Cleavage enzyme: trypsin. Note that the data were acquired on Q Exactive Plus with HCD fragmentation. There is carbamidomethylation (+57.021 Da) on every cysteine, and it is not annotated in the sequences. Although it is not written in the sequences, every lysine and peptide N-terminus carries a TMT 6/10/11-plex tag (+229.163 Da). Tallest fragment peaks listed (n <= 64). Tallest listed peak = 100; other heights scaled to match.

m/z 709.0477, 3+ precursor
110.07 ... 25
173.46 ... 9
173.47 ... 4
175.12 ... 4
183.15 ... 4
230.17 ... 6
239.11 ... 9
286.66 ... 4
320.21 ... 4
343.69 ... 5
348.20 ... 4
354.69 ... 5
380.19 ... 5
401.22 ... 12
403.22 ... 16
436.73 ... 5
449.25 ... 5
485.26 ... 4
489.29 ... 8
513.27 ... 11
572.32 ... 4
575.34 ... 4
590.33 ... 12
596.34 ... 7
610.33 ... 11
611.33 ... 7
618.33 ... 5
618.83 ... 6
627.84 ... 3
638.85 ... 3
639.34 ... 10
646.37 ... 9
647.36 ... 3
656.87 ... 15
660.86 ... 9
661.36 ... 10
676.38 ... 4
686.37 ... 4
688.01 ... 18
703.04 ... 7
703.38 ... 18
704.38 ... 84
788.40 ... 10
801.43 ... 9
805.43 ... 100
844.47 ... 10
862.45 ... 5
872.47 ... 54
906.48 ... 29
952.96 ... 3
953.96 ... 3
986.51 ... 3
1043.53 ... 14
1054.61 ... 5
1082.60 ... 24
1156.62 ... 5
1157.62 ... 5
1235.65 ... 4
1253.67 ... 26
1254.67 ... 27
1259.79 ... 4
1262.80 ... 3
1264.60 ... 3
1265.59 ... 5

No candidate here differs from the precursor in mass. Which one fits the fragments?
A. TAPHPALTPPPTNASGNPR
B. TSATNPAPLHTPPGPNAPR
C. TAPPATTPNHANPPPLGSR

The answer is B. Matched b and y ions stand at 3 for A, 17 for B and 2 for C.

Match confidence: 0.99
Marked peaks:
805.43: y8
704.38: b5
872.47: b7
906.48: y9
1254.67: y12 13C
1253.67: y12
110.07: immonium H
1082.60: b9
703.38: parent-NH3^3
403.22: y8^2
1043.53: y10
590.33: b4
610.33: b10^2
513.27: y10-H2O^2
844.47: a7
661.36: b11^2 13C
788.40: y8-NH3
660.86: b11^2
801.43: b6
239.11: internal HT
489.29: b3
703.04: parent-H2O^3
611.33: y6
618.83: y12-H2O^2 13C
230.17: whole tag
618.33: y12-H2O^2
354.69: y7^2
380.19: internal NPAP
449.25: internal PLHT
1157.62: y11 13C
1156.62: y11
1054.61: a9
572.32: b4-H2O
348.20: internal PLH
686.37: b5-H2O
676.38: a5
175.12: y1